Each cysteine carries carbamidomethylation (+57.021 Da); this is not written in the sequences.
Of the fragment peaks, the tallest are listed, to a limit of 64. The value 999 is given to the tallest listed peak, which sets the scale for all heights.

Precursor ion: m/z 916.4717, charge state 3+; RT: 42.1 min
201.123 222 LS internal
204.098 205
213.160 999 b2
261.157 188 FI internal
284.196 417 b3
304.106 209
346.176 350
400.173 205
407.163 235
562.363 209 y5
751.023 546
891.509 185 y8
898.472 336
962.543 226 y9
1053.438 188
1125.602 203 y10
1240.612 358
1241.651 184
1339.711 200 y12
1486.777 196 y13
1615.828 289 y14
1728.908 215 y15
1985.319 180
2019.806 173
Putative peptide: VLALSTDDGFIEFVDYAESISSIKK [0.90]
Modifications: none | Elemental formula: C125H195N27O42 | Monoisotopic mass: 2746.3953 Da | Precursor error: -0.7 ppm | Bond coverage: 10 of 24 | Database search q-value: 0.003 | Protein's organism: Plasmodium falciparum

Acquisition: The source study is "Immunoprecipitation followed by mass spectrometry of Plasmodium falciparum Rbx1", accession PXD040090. Sample: Plasmodium falciparum 3D7. Interaction partners of the Plasmodium falciparum RING-box protein Rbx1 were identified by Myc-Trap immunoprecipitation from parasites episomally expressing myc-tagged PfRbx1. Wild type D10 parasites processed the same way served as the control, with three experiments each. The sample was digested using trypsin. Run on Q Exactive HF, fragmented with HCD.